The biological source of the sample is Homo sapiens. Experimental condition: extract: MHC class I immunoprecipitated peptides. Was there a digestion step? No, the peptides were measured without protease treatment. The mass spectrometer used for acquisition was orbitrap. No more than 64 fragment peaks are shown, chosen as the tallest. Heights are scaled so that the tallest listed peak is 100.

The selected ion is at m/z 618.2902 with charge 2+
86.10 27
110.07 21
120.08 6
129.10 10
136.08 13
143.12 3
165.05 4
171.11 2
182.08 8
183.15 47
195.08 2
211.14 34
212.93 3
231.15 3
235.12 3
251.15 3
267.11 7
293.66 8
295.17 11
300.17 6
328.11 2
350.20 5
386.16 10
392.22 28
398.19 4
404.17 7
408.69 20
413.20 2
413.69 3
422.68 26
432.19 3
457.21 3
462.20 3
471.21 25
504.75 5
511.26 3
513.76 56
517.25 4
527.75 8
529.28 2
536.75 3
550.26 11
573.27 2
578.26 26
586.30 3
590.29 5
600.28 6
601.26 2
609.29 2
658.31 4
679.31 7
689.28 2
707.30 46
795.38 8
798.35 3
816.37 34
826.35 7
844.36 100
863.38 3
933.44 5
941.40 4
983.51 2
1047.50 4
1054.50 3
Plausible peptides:
1. [Gln->pyro-Glu]-QTDLHEHPLY: 0.99
Modified residues: cyclisation to pyroglutamate on the N-terminus
Formula: C56H78N14O18
Precursor mass error: +3.2 ppm
Bonds covered: 7 of 9
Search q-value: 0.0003
Measured neutral mass: 1234.566 Da
Fragment matches: y1 (182.08), y2 (295.17), y3 (392.22), y4 (529.28), y6 (795.38), y6++ (398.19), b3 (328.11), b5 (578.26), b6 (707.30), b7 (844.36), b7++ (422.68), b8++ (471.21), b9 (1054.50), b9++ (527.75), y4-H2O (511.26), b2-H2O (195.08), b6-H2O (689.28), b7-H2O (826.35), b8-H2O++ (462.20), a5 (550.26), a6 (679.31), a7 (816.37), p-H2O++ (609.29), int. PL-CO (183.15), int. PL (211.14), int. HP (235.12), int. LH (251.15), int. HE (267.11), int. HEH-H2O (386.16), int. HEH (404.17), L/I immonium (86.10), H immonium (110.07), Y immonium (136.08)